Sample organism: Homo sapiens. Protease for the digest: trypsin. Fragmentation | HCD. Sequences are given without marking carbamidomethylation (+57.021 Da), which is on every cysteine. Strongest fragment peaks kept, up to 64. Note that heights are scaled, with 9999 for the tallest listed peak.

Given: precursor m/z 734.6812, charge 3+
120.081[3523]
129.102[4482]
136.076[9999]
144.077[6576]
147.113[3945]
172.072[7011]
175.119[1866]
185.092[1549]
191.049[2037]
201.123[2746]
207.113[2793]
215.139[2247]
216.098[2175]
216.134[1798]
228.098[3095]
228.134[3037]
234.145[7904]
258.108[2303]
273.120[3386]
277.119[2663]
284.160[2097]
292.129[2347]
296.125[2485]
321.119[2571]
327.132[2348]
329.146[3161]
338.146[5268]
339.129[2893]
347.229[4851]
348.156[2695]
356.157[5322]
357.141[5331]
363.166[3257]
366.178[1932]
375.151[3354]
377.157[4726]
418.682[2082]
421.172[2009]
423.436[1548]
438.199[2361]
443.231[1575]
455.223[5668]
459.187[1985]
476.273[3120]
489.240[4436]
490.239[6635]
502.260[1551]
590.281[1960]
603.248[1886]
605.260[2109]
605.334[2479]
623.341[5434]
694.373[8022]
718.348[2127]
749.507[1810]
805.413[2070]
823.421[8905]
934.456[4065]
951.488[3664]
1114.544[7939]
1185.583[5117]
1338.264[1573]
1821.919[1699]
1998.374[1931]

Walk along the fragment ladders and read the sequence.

The precursor is at m/z 734.6812, its charge is 3+, and its neutral mass is 2201.022 Da.

Start at 19.018 (water plus a proton) and follow the y series from the C-terminus:
y1 147.113: +128.095 = K
y2 234.145: +87.032 = S
y3 347.229: +113.084 = L/I
y4 476.273: +129.044 = E
y5 623.341: +147.068 = F
y6 694.373: +71.032 = A
y7 823.421: +129.048 = E
y8 951.488: +128.067 = Q
y9 1114.544: +163.056 = Y
y10 1185.583: +71.039 = A
The last y ion falls 1016.45 short of MH+, which corresponds to residues left unassigned

b series from the N-terminal end, starting value H+ (1.007):
b(n) 172.072: +171.065 = a mass that would fit G + N
b(n) 273.120: +101.048 = T

From b 273.120, y 1185.583 and the neutral mass: 744.33 = residues left unassigned

What the steps support is [gap 171.065]T[gap 744.33]AYQEAFELSK; they leave the rest open. Leu and Ile weigh the same, so both are written L.

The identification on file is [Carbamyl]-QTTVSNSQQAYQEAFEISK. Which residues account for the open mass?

[Carbamyl]-Q weighs 171.064, for the gap of 171.065.
TVSNSQQ weighs 744.340, for the gap of 744.33.
Calculated mass 2201.024 Da; observed 2201.022 Da.

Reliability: near certain
Fragment annotation:
- 147.11: y1
- 234.15: y2
- 347.23: y3
- 476.27: y4
- 623.34: y5
- 694.37: y6
- 823.42: y7
- 951.49: y8
- 1114.54: y9
- 1185.58: y10
- 172.07: b1
- 273.12: b2
- 129.10: y1-H2O
- 216.13: y2-H2O
- 605.33: y5-H2O
- 805.41: y7-H2O
- 934.46: y8-NH3
- 356.16: b3-H2O
- 357.14: b3-NH3
- 455.22: b4-H2O
- 144.08: a1
- 201.12: internal TV
- 216.10: internal SQ
- 258.11: internal QE
- 277.12: internal FE
- 292.13: internal YQ
- 329.15: internal QEA
- 348.16: internal EAF
- 363.17: internal QAY
- 421.17: internal YQE
- 120.08: immonium F
- 136.08: immonium Y